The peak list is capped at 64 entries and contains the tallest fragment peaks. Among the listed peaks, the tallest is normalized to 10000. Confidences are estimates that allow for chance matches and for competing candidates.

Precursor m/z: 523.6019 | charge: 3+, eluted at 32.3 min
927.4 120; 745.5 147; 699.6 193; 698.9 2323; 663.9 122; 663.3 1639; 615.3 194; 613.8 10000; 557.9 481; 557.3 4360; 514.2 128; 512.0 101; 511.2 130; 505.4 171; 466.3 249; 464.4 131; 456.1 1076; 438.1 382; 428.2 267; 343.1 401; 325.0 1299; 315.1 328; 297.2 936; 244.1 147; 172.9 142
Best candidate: GDAVLGEGASESLHVK
Est. probability: 0.90
Mods: none
Calculated monoisotopic mass: 1567.7842 Da
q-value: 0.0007
Neutral mass: 1567.784 Da
Order not shown by the fragments: G1-D2, G6-E7, G8-K16
Peaks accounted for:
927.4 120 "y9"; 745.5 147 "?"; 699.6 193 "?"; 698.9 2323 "y14^2"; 663.9 122 "?"; 663.3 1639 "y13^2"; 615.3 194 "?"; 613.8 10000 "y12^2"; 557.9 481 "?"; 557.3 4360 "y11^2"; 514.2 128 "?"; 512.0 101 "?"; 511.2 130 "?"; 505.4 171 "?"; 466.3 249 "y14^3"; 464.4 131 "?"; 456.1 1076 "b5"; 438.1 382 "b5-H2O"; 428.2 267 "a5"; 343.1 401 "b4"; 325.0 1299 "b4-H2O"; 315.1 328 "a4"; 297.2 936 "?"; 244.1 147 "?"; 172.9 142 "?"

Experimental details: Taxonomy: Oryza sativa. Sample conditions: material: undifferentiated cultured cells; extract: tryptic digest; fraction: SCX flow-through. Protease used: trypsin. Which instrument and fragmentation? LTQ Orbitrap and CID. Fragment m/z values are accurate only to about 0.5.